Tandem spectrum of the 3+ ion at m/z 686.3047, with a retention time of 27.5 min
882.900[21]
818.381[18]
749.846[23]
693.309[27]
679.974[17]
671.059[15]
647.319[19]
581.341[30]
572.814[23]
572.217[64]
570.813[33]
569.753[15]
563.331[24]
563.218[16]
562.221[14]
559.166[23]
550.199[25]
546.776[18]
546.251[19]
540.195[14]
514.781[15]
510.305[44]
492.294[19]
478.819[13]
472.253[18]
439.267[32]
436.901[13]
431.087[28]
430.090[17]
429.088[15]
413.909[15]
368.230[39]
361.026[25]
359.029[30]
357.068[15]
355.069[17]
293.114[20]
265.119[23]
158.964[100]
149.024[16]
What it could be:
#1 YEEHLYERDEGDKW(diox)R (35%)
Peaks accounted for:
882.900[21] <y13++>
818.381[18] <y12++>
749.846[23] <y11++>
693.309[27] <y10++>
679.974[17] <unknown>
671.059[15] <unknown>
647.319[19] <unknown>
581.341[30] <unknown>
572.814[23] <unknown>
572.217[64] <unknown>
570.813[33] <unknown>
569.753[15] <unknown>
563.331[24] <unknown>
563.218[16] <unknown>
562.221[14] <unknown>
559.166[23] <unknown>
550.199[25] <unknown>
546.776[18] <unknown>
546.251[19] <unknown>
540.195[14] <unknown>
514.781[15] <unknown>
510.305[44] <unknown>
492.294[19] <unknown>
478.819[13] <unknown>
472.253[18] <unknown>
439.267[32] <unknown>
436.901[13] <unknown>
431.087[28] <unknown>
430.090[17] <unknown>
429.088[15] <unknown>
413.909[15] <unknown>
368.230[39] <unknown>
361.026[25] <unknown>
359.029[30] <unknown>
357.068[15] <unknown>
355.069[17] <unknown>
293.114[20] <b2+>
265.119[23] <a2+>
158.964[100] <unknown>
149.024[16] <unknown>

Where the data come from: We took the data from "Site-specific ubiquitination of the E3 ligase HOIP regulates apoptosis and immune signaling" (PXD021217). Species sampled: Homo sapiens. Proteins were proteolysed with trypsin. Instrument = Q Exactive; fragmentation = HCD.